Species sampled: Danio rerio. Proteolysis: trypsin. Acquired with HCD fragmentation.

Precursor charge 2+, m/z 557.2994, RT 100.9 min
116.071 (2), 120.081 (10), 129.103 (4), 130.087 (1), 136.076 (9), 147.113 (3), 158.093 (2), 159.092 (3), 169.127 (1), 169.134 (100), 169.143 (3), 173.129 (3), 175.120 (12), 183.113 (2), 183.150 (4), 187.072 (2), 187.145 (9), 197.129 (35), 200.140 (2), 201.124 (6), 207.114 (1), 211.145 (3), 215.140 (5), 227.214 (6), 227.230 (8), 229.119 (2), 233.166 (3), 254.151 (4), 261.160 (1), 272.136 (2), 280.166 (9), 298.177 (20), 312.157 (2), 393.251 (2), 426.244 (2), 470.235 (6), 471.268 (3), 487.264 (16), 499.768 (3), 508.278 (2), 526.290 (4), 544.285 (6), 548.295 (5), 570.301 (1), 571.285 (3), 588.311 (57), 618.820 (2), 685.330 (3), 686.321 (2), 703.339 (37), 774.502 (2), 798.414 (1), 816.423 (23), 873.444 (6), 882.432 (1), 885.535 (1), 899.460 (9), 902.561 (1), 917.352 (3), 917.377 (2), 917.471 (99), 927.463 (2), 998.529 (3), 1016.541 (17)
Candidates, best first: {"PVTLDTPTNR": "99%"}
Molecular formula: C47H80N14O17
Precursor mass error: +1.5 ppm
Intensity explained: 83%
Bonds covered: 7 of 9
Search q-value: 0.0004
Termini: one end was not made by the enzyme
Fragment assignments:
169.134 a2
917.471 y8
588.311 y5
703.339 y6
197.129 b2
816.423 y7
298.177 b3
1016.541 y9
487.264 y4
175.120 y1
899.460 y8-H2O
280.166 b3-H2O
187.145 internal TL-CO
201.124 internal VT
470.235 y4-NH3
215.140 internal TL
548.295 prec-H2O++
526.290 b5
685.330 y6-H2O
571.285 y5-NH3
998.529 y9-H2O
173.129 internal VT-CO
499.768 y9-H2O++
229.119 internal LD
508.278 b5-H2O
183.113 internal VT-H2O
158.093 y1-NH3
393.251 b4-H2O
272.136 y2-NH3
798.414 y7-H2O
570.301 y5-H2O